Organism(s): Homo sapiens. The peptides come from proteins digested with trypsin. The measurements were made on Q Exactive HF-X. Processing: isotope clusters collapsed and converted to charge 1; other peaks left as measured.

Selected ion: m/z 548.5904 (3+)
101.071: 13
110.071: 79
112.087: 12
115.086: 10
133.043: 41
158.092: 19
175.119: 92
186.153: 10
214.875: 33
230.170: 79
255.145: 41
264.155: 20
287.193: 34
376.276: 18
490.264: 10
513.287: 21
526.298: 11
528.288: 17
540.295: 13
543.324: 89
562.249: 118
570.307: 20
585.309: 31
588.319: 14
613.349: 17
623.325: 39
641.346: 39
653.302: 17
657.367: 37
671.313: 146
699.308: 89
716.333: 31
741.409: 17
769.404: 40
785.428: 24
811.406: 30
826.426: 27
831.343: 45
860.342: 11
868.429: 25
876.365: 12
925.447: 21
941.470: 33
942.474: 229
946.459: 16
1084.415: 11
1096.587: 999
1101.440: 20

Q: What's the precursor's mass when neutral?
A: Mass (neutral) 1642.749 Da, computed as (m/z − 1.00728) × 3.

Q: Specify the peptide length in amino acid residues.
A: 12 residues.

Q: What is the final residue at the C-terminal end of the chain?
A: Arginine, R.

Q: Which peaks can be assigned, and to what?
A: {"101.071": "imm(Q)", "110.071": "imm(H)", "112.087": "imm(R-17)", "133.043": "imm(C(cam))", "158.092": "y1-17", "175.119": "y1", "230.170": "cleaved tag", "287.193": "b1", "526.298": "y5-17", "543.324": "y5", "562.249": "b3", "657.367": "y6", "671.313": "a4", "699.308": "b4", "785.428": "y7", "1084.415": "b7-17", "1101.440": "b7"}

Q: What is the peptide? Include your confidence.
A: [+229.1629]-GC[+57.0215]DHC[+57.0215]QNPTAVR
Estimated probability: 0.99

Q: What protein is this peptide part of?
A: ATP-dependent DNA helicase Q5 (RECQL5, O94762), residues 430 to 441.